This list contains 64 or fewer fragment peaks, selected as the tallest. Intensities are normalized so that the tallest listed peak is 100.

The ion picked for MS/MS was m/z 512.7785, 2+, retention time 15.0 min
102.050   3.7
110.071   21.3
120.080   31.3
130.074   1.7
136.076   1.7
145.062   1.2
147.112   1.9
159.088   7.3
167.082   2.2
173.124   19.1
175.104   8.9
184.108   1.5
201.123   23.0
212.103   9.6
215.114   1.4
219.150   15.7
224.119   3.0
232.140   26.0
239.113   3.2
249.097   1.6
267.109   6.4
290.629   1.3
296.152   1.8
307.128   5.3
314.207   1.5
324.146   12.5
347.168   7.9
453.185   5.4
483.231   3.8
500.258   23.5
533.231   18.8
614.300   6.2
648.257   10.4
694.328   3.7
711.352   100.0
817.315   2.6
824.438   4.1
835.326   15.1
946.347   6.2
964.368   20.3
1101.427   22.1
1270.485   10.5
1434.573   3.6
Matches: no reliable match

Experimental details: Protein cleavage by trypsin.